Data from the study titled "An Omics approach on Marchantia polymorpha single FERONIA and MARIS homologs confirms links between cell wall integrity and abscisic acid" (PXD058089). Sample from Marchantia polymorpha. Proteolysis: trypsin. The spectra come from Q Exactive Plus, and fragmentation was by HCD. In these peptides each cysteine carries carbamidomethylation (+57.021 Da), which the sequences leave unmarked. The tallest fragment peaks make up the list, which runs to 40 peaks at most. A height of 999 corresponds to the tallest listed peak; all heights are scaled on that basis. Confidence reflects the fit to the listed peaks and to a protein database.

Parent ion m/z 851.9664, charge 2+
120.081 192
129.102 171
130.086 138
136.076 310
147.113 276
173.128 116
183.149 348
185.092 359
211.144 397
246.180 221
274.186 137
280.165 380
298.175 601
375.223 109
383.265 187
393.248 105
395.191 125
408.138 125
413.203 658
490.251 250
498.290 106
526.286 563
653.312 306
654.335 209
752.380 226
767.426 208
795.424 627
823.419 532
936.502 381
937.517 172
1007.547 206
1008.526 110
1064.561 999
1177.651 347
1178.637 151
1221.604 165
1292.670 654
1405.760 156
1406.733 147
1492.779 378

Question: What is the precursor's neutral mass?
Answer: Using (m/z − 1.00728) × 2, the mass is 1701.918 Da.

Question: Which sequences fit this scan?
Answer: IPSIDLGAIAVYDEVK
Match confidence: 99%

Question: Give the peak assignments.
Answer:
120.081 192 none
129.102 171 y1-H2O
130.086 138 y1-NH3
136.076 310 immonium Y
147.113 276 y1
173.128 116 none
183.149 348 a2
185.092 359 internal PS
211.144 397 b2
246.180 221 y2
274.186 137 none
280.165 380 b3-H2O
298.175 601 b3
375.223 109 y3
383.265 187 none
393.248 105 b4-H2O
395.191 125 none
408.138 125 internal YDE
413.203 658 internal PSID
490.251 250 y4
498.290 106 a5
526.286 563 b5
653.312 306 y5
654.335 209 none
752.380 226 y6
767.426 208 b8
795.424 627 y15^2
823.419 532 y7
936.502 381 y8
937.517 172 none
1007.547 206 y9
1008.526 110 none
1064.561 999 y10
1177.651 347 y11
1178.637 151 none
1221.604 165 none
1292.670 654 y12
1405.760 156 y13
1406.733 147 none
1492.779 378 y14

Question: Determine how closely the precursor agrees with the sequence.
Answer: Calc. m/z 851.9667, error -0.4 ppm.

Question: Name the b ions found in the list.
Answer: b2, b3, b5 and b8.